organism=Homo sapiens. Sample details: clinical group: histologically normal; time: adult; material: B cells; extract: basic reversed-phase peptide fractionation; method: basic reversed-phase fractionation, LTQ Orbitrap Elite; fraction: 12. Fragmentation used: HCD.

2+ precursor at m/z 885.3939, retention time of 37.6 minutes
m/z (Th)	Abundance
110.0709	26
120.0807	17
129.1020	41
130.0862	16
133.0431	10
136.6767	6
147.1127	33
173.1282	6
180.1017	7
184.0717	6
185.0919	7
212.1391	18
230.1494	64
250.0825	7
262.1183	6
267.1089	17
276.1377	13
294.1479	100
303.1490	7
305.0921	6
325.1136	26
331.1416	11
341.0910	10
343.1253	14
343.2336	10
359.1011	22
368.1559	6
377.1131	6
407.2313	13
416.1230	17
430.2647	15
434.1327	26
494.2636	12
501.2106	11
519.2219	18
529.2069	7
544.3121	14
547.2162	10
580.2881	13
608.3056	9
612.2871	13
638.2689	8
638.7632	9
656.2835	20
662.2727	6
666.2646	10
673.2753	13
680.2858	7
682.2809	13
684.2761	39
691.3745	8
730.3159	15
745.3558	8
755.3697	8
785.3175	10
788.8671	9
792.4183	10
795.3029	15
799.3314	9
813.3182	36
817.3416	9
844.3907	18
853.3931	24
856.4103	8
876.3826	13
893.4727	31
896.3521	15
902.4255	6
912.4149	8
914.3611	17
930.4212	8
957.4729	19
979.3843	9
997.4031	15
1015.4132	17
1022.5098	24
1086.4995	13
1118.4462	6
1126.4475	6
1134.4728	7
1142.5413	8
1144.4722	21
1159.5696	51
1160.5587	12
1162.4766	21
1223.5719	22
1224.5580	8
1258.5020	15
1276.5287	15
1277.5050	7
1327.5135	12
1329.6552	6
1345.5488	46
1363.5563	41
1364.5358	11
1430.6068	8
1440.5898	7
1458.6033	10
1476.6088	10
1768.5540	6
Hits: {"ESC[+57.0215]GIHETTFNSIM[+15.9949]K": "99%"}
Modifications: carbamidomethylation on C3 and oxidation on M14
Molecular formula: C73H116N20O27S2
Bond coverage: 12 of 14
Measured neutral mass: 1768.773 Da
Order not shown by the fragments: E1-C3
Ion assignments:
m/z 110.0709: imm(H)
m/z 120.0807: imm(F)
m/z 129.1020: y1-H2O+
m/z 130.0862: y1-NH3+
m/z 133.0431: imm(C(cam))
m/z 147.1127: y1+
m/z 230.1494: y2-CH4SO+
m/z 262.1183: internal FN
m/z 267.1089: internal HE
m/z 276.1377: y2-H2O+
m/z 294.1479: y2+
m/z 305.0921: internal SC[+57.0215]G
m/z 331.1416: internal C[+57.0215]GI
m/z 343.2336: y3-CH4SO+
m/z 359.1011: b3-H2O+
m/z 368.1559: internal HET
m/z 377.1131: b3+
m/z 407.2313: y3+
m/z 416.1230: b4-H2O+
m/z 430.2647: y4-CH4SO+
m/z 434.1327: b4+
m/z 494.2636: y4+
m/z 519.2219: a5+
m/z 529.2069: b5-H2O+
m/z 547.2162: b5+
m/z 580.2881: y10-CH4SO++
m/z 608.3056: y5+
m/z 612.2871: y10++
m/z 638.7632: b11++
m/z 656.2835: a6+
m/z 666.2646: b6-H2O+
m/z 673.2753: b12-H2O++
m/z 682.2809: b12++
m/z 684.2761: b6+
m/z 691.3745: y6-CH4SO+
m/z 730.3159: b13-NH3++
m/z 755.3697: y6+
m/z 785.3175: a7+
m/z 792.4183: y7-CH4SO+
m/z 795.3029: b7-H2O+
m/z 813.3182: b7+
m/z 853.3931: precursor-CH4SO++
m/z 876.3826: precursor-H2O++
m/z 893.4727: y8-CH4SO+
m/z 896.3521: b8-H2O+
m/z 914.3611: b8+
m/z 957.4729: y8+
m/z 997.4031: b9-H2O+
m/z 1015.4132: b9+
m/z 1022.5098: y9-CH4SO+
m/z 1144.4722: b10-H2O+
m/z 1159.5696: y10-CH4SO+
m/z 1162.4766: b10+
m/z 1223.5719: y10+
m/z 1258.5020: b11-H2O+
m/z 1276.5287: b11+
m/z 1345.5488: b12-H2O+
m/z 1363.5563: b12+